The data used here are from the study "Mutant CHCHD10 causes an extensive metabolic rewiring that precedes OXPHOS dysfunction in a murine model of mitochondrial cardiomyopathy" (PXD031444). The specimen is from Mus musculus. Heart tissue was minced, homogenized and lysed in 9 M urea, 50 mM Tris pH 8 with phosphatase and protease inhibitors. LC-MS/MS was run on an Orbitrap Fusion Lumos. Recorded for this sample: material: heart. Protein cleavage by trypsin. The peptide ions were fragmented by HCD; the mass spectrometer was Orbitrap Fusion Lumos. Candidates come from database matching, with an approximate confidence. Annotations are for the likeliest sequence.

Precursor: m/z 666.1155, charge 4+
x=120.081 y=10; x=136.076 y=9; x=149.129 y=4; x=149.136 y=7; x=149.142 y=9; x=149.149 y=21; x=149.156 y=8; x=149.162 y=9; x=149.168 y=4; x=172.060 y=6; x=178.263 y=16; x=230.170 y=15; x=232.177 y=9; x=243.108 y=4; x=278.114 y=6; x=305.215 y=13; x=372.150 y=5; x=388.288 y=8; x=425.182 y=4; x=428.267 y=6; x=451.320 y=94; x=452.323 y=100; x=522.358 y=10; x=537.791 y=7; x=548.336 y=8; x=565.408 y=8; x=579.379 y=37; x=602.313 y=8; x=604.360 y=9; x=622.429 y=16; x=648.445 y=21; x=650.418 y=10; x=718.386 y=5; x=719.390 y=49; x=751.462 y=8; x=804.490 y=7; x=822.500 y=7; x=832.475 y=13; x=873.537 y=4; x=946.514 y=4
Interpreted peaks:
120.08: imm(F)
136.08: imm(Y)
243.11: int. NQ
278.11: int. YN
305.22: intact tag
372.15: int. NQE
425.18: int. YNF
451.32: y1+
522.36: y2+
537.79: b6++
579.38: y3+
602.31: b7++
604.36: b2+
650.42: y4+
719.39: b3+
751.46: y5+
804.49: y6-H2O+
822.50: y6+
832.48: b4+
946.51: b5+
Ranking:
#1 [+304.2071]-AK[+100.0160]DINQEVYNFLATAGAK[+304.2071]	0.90
Modified residues: a TMTpro tag on the N-terminus, succinylation on K2 and a TMTpro tag on K18
Elemental formula: C107[13C]14H191N25[15N]4O37
Calculated monoisotopic mass: 2660.4307 Da
Mass error: +0.8 ppm
Bonds covered: 12 of 17
Protein match: Aconitate hydratase, mitochondrial (Aco2, Q99KI0)
Species: Mus musculus
Observed mass: 2660.433 Da
Order taken from the database: A1-K2, V8-L12